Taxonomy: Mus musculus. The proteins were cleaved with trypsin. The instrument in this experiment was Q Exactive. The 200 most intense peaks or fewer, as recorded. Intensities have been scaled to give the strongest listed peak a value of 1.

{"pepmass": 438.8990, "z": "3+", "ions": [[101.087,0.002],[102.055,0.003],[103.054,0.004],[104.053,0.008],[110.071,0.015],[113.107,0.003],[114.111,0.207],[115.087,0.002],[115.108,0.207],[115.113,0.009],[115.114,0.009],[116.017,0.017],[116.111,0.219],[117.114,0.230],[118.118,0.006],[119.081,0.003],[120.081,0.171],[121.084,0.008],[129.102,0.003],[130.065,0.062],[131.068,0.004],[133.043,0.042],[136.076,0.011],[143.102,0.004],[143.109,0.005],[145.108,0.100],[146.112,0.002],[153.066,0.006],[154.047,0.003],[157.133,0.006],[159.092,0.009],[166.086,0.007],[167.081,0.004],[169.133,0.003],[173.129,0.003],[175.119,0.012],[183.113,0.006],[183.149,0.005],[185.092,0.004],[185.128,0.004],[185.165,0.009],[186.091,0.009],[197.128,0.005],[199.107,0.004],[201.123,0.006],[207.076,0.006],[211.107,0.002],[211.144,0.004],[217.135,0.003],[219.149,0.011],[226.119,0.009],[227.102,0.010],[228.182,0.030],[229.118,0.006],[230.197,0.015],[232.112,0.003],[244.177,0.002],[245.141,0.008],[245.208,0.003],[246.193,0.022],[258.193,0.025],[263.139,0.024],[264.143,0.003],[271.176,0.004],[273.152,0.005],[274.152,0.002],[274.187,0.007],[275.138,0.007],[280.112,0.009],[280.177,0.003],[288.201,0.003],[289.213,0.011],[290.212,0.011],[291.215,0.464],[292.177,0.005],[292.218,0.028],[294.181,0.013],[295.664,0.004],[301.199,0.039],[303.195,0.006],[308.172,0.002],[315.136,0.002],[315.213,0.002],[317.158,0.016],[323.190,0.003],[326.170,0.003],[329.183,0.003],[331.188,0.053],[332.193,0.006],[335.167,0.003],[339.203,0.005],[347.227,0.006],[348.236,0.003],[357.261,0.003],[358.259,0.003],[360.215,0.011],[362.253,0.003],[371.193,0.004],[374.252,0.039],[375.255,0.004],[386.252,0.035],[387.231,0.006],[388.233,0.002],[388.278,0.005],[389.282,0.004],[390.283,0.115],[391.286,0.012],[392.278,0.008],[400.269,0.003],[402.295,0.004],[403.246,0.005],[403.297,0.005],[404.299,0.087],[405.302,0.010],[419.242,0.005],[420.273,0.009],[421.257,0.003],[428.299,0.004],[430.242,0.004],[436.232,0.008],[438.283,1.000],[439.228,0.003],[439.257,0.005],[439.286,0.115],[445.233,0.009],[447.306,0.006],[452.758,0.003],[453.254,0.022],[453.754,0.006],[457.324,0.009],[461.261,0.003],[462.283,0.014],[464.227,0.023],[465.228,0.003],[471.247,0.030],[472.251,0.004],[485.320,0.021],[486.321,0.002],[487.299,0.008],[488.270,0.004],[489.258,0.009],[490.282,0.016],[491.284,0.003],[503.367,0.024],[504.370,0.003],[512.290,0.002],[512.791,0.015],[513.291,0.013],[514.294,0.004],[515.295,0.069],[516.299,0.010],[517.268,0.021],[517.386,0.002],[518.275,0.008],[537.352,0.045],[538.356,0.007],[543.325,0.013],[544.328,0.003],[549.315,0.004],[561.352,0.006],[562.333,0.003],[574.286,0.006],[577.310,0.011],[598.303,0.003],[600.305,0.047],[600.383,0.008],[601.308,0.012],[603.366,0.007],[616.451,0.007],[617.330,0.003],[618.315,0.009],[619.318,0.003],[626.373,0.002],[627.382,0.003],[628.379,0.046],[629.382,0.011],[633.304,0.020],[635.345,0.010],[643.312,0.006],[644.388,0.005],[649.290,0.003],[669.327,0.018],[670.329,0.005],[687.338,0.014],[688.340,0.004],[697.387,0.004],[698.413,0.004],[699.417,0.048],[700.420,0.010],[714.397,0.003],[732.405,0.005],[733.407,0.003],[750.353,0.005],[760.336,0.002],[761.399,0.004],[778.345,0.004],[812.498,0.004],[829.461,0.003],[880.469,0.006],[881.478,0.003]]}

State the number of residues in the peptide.
It contains 7 residues.

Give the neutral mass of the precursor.
Result 1313.675 Da; calc: (m/z − 1.00728) × 3.

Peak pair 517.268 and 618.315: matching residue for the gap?
That is a gap of 101.047, so it matches threonine (T) (residue mass 101.048).

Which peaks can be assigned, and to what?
[(291.215, "y1"), (117.114, "tag reporter"), (116.111, "tag reporter"), (114.111, "tag reporter"), (115.108, "tag reporter"), (120.081, "imm F"), (390.283, "y2"), (145.108, "whole tag"), (331.188, "b1"), (600.305, "b3-H2O"), (537.352, "y3"), (133.043, "imm C(cam)"), (292.218, "y1 isotope"), (517.268, "b2"), (391.286, "y2 isotope"), (601.308, "b3-H2O isotope"), (115.114, "tag reporter"), (159.092, "imm W"), (115.113, "tag reporter"), (618.315, "b3"), (121.084, "imm F isotope"), (518.275, "b2 isotope"), (538.356, "y3 isotope"), (274.187, "y1-NH3"), (303.195, "a1"), (332.193, "b1 isotope"), (118.118, "tag reporter isotope"), (750.353, "a4"), (778.345, "b4"), (697.387, "y4"), (619.318, "b3 isotope"), (760.336, "b4-H2O"), (146.112, "whole tag isotope")]

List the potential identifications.
[iTRAQ4plex]-WWTC[Carbamidomethyl]FVK[iTRAQ4plex] (near certain, 99%)

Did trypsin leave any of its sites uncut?
None present.

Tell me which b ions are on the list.
b1, b2, b3 and b4.

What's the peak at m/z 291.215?
That peak, m/z 291.215, is y1: the last residue (K), charge 1+.